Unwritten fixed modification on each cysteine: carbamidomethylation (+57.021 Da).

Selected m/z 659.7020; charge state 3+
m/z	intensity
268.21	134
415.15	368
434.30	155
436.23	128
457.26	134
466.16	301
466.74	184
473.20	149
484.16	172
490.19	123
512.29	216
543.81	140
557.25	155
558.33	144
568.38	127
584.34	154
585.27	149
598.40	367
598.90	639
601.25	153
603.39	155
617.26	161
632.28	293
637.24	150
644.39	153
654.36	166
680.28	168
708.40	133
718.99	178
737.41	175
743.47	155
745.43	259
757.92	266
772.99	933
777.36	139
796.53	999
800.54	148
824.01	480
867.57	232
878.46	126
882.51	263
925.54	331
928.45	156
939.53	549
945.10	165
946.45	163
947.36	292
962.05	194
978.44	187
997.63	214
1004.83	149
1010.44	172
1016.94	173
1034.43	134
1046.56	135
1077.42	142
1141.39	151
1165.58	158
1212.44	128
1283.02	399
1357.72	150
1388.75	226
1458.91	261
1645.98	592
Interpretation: ESDTSYVSLKAPLTKPLK
Estimated probability: 90%
PTMs: none | Formula: C89H149N21O29 | Share of listed intensity explained: 25% | Cleavages seen: 5 of 17 | Observed mass: 1976.084 Da
Peak identities:
415.15: b4-H2O
434.30: y8²⁺
568.38: y5-H2O
598.40: y11²⁺
772.99: y14²⁺
796.53: y7
867.57: y8
1645.98: y15

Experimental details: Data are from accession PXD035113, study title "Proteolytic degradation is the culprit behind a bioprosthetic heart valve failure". organism=Homo sapiens. Digested with trypsin. The data come from maXis.